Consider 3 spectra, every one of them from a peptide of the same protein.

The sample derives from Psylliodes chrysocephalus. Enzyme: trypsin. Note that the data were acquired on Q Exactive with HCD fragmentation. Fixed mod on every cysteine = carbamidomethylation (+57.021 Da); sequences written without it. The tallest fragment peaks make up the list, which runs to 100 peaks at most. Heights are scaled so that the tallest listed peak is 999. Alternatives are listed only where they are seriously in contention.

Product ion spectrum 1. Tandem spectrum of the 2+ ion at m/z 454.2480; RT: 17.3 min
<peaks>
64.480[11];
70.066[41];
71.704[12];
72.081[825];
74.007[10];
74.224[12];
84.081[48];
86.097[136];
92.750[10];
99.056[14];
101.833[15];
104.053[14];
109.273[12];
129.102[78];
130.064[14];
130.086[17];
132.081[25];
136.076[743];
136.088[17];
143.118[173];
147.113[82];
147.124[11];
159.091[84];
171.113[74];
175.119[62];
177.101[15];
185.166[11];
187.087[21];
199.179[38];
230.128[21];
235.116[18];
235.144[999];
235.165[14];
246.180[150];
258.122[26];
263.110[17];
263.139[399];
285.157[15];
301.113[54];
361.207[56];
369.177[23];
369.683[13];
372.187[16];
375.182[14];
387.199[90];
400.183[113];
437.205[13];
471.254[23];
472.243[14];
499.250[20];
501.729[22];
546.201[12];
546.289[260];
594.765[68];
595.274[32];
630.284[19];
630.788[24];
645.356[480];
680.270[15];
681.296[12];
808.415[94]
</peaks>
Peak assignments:
* 147.11 = y1 +K
* 246.18 = y2 +V
* 361.21 = y3 +D
* 546.29 = y5 +GQ
* 645.36 = y6 +V
* 808.42 = y7 +Y
* 263.14 = b2 +VY
* 129.10 = y1-H2O
* 130.09 = y1-NH3
* 471.25 = y4-H2O
* 472.24 = y4-NH3
* 235.14 = a2
* 285.16 = int VGQ
* 301.11 = int GQD
* 400.18 = int VGQD
* 72.08 = immonium V
* 84.08 = immonium K-NH3
* 136.08 = immonium Y
Matches:
1) VYVGQDVK [99%]

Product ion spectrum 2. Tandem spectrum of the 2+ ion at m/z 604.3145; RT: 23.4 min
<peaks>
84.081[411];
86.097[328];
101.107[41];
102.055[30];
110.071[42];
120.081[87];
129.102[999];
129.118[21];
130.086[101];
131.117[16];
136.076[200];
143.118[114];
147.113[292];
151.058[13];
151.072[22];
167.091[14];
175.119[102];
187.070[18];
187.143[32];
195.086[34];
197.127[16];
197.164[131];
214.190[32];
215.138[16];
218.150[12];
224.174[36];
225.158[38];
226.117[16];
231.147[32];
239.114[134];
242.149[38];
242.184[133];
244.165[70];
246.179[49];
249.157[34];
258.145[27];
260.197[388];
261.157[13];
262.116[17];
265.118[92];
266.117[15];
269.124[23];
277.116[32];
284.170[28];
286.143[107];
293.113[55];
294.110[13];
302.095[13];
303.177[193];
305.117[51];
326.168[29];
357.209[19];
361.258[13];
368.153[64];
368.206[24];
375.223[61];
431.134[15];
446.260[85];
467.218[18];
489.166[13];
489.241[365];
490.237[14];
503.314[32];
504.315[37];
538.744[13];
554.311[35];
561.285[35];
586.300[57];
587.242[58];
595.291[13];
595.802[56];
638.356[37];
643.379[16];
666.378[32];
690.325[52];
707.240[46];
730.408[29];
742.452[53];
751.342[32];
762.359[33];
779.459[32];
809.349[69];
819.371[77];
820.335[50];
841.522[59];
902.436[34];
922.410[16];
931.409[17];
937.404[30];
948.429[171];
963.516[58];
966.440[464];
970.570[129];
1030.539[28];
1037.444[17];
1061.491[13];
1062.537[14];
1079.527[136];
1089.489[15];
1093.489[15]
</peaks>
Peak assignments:
* 147.11 = y1 +K
* 260.20 = y2 +L
* 375.22 = y3 +D
* 446.26 = y4 +A
* 561.29 = y5 +D
* 690.33 = y6 +E
* 819.37 = y7 +E
* 966.44 = y8 +F
* 1079.53 = y9 +I
* 242.18 = b2 +KI
* 762.36 = b6
* 948.43 = b8 +AD
* 129.10 = y1-H2O
* 130.09 = y1-NH3
* 357.21 = y3-H2O
* 224.17 = b2-H2O
* 225.16 = b2-NH3
* 931.41 = b8-NH3
* 101.11 = a1
* 214.19 = a2
* 361.26 = a3
* 595.80 = precursor-NH3++
* 84.08 = immonium K-NH3
* 86.10 = immonium L/I
* 102.06 = immonium E
* 120.08 = immonium F
Matches:
1) KIFEEDADLK [99%]

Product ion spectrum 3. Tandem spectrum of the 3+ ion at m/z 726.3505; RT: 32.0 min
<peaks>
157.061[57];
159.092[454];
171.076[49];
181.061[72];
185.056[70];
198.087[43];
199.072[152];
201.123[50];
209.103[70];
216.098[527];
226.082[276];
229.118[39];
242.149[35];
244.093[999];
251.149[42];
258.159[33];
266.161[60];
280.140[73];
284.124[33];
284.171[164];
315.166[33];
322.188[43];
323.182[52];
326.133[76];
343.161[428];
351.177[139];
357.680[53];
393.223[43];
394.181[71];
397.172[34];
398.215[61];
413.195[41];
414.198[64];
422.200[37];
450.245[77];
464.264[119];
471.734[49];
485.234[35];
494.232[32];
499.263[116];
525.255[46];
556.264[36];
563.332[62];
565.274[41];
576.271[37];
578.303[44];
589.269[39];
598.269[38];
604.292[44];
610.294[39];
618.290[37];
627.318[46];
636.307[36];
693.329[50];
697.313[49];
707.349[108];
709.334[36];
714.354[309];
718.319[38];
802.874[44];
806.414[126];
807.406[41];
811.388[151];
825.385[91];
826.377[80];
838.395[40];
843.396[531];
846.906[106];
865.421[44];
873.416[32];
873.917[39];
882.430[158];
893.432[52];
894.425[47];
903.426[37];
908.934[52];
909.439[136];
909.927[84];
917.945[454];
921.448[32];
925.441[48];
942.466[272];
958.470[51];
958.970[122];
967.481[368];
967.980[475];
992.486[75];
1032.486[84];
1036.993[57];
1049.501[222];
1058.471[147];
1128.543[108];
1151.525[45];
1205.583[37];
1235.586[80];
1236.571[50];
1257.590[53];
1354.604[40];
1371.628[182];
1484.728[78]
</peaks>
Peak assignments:
* 284.17 = y2 +HK
* 398.22 = y3 +N
* 499.26 = y4 +T
* 627.32 = y5 +Q
* 714.35 = y6 +S
* 357.68 = y6++
* 843.40 = y7 +E
* 422.20 = y7++
* 942.47 = y8 +V
* 471.73 = y8++
* 1128.54 = y9 +W
* 1257.59 = y10 +E
* 1371.63 = y11 +N
* 1484.73 = y12 +I
* 811.39 = y13++ +H
* 846.91 = y14++ +A
* 882.43 = y15++ +A
* 917.95 = y16++ +A
* 967.48 = y17++ +V
* 244.09 = b2 +NE
* 343.16 = b3 +V
* 414.20 = b4 +A
* 485.23 = b5 +A
* 693.33 = b7 +AH
* 806.41 = b8 +I
* 1049.50 = b10 +NE
* 525.26 = b10++
* 1235.59 = b11 +W
* 618.29 = b11++
* 266.16 = y2-H2O
* 610.29 = y5-NH3
* 825.39 = y7-H2O
* 826.38 = y7-NH3
* 413.20 = y7-H2O++
* 925.44 = y8-NH3
* 1354.60 = y11-NH3
* 802.87 = y13-NH3++
* 838.40 = y14-NH3++
* 873.42 = y15-H2O++
* 873.92 = y15-NH3++
* 908.93 = y16-H2O++
* 909.44 = y16-NH3++
* 958.47 = y17-H2O++
* 958.97 = y17-NH3++
* 226.08 = b2-H2O
* 326.13 = b3-NH3
* 397.17 = b4-NH3
* 903.43 = b9-NH3
* 1032.49 = b10-NH3
* 216.10 = a2
* 315.17 = a3
* 201.12 = int EV-CO
* 209.10 = int AH
* 229.12 = int EV
* 242.15 = int VAA
* 251.15 = int HI
* 280.14 = int AAH
* 322.19 = int AHI
* 351.18 = int AAAH
* 393.22 = int AAHI
* 494.23 = int HINE
* 159.09 = immonium W
* 967.98 = y17++ isotope
Matches:
1) NEVAAAHINEWVESQTNHK [99%]

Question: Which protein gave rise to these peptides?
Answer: Serpin domain-containing protein (PSYICH_LOCUS9329, A0A9P0GCA1).

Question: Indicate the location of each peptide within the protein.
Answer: VYVGQDVK (115-122), NEVAAAHINEWVESQTNHK (147-165), KIFEEDADLK (308-317).

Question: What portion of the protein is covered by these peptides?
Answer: 37 of 398 residues covered (9%).